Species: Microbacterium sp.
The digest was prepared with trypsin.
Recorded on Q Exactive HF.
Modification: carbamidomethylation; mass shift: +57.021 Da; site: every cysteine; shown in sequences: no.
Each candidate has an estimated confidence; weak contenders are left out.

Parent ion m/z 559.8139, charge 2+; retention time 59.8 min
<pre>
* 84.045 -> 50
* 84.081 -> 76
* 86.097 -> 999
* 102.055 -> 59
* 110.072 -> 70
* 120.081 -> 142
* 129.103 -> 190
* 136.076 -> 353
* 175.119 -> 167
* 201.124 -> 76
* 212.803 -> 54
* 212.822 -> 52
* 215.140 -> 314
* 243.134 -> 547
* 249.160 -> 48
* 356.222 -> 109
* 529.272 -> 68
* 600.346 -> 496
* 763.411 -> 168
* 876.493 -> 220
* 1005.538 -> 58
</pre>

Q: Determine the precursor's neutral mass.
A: A neutral mass of 1117.613 Da follows from (m/z − 1.00728) × 2.

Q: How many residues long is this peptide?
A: Number of residues: 9.

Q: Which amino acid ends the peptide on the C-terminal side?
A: R, arginine.

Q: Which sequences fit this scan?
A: IELYPLSQR [confident, 99%]

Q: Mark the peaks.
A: immonium L/I = 86.097, b2 = 243.134, y5 = 600.346, immonium Y = 136.076, a2 = 215.140, y7 = 876.493, y6 = 763.411, y1 = 175.119, b3 = 356.222, internal LS = 201.124, immonium E = 102.055, y8 = 1005.538, immonium E-H2O = 84.045

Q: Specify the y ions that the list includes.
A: y1, y5, y6, y7 and y8.

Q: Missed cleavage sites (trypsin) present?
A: There are none.

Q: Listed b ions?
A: b2 and b3.

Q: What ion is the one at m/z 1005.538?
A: m/z 1005.538: y8, the last 8 residues (ELYPLSQR), charge 1+.